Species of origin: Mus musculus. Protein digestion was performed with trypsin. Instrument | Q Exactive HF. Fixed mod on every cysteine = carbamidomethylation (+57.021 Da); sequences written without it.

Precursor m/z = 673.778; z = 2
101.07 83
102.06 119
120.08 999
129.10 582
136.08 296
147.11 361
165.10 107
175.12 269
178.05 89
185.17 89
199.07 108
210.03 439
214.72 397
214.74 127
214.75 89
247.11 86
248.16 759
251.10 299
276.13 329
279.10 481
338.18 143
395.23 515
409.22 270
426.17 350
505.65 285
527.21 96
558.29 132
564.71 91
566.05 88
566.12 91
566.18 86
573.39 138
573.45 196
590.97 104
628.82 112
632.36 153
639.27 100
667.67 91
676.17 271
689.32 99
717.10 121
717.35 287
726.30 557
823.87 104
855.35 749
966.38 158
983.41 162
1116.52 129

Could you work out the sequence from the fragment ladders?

Charge 2+ and m/z 673.778 put the neutral mass of the precursor at 1345.541 Da.

Reading the y ions from the C-terminus, with water plus a proton (19.018) as the start:
y1 175.12: +156.10 = R
y2 338.18: +163.06 = Y
y3 409.22: +71.04 = A
y5 639.27: +230.05 = a gap consistent with D + D
y6 726.30: +87.03 = S
y7 855.35: +129.05 = E
y8 983.41: +128.06 = Q
What is left from the last y ion to MH+: 363.14 = a gap, not read here

These singly charged ions give only part of the sequence: {363.14}QES{230.05}AYR.

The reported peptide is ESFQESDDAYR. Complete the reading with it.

363.14: ESF, 363.143 by calculation
230.05: DD, 230.054 by calculation
Whole peptide: calculated 1345.542 Da, measured 1345.541.

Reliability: 0.99
Labelled peaks:
| m/z | ion |
|---|---|
| 175.12 | y(1) |
| 338.18 | y(2) |
| 409.22 | y(3) |
| 639.27 | y(5) |
| 726.30 | y(6) |
| 855.35 | y(7) |
| 983.41 | y(8) |
| 966.38 | y(8)-NH3 |
| 199.07 | b(2)-H2O |
| 102.06 | a(1) |
| 101.07 | immonium Q |
| 120.08 | immonium F |
| 136.08 | immonium Y |